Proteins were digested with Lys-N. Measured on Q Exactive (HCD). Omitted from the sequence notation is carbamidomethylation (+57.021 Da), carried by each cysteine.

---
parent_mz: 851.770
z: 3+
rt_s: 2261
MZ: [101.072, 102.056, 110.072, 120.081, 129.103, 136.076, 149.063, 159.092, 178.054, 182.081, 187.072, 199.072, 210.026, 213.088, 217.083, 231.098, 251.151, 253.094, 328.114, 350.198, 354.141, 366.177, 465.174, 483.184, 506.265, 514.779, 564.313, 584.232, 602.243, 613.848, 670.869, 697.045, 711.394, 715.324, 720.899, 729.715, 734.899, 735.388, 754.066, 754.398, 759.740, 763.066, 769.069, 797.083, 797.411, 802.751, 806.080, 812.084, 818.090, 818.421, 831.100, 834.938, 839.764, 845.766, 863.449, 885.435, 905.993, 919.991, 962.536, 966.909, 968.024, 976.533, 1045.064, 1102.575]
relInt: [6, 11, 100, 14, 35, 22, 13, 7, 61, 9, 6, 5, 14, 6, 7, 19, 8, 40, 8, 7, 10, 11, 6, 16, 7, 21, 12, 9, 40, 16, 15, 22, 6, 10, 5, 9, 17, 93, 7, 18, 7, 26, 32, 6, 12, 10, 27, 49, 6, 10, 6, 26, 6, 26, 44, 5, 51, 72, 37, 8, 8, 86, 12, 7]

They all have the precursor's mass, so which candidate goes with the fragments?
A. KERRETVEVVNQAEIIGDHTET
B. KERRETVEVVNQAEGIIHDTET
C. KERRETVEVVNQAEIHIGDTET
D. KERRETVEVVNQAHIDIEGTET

B
Matched b and y fragment ions: 11 for A, 15 for B, 11 for C and 7 for D.

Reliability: 0.99
Interpreted peaks: 602.243 -> y5, 715.324 -> y6, 885.435 -> y8, 350.198 -> b5²⁺, 514.779 -> b8²⁺, 564.313 -> b9²⁺, 613.848 -> b10²⁺, 670.869 -> b11²⁺, 734.899 -> b12²⁺, 834.938 -> b14²⁺, 863.449 -> b15²⁺, 919.991 -> b16²⁺, 976.533 -> b17²⁺, 1045.064 -> b18²⁺, 1102.575 -> b19²⁺, 102.056 -> y1-H2O, 231.098 -> y2-H2O, 584.232 -> y5-H2O, 506.265 -> b8-NH3²⁺, 968.024 -> b17-NH3²⁺, 845.766 -> precursor-H2O³⁺, 187.072 -> int. EG, 199.072 -> int. DT-H2O, 217.083 -> int. DT, 251.151 -> int. IH, 253.094 -> int. HD, 354.141 -> int. HDT, 366.177 -> int. IHD, 483.184 -> int. HDTE, 101.072 -> immonium Q, 110.072 -> immonium H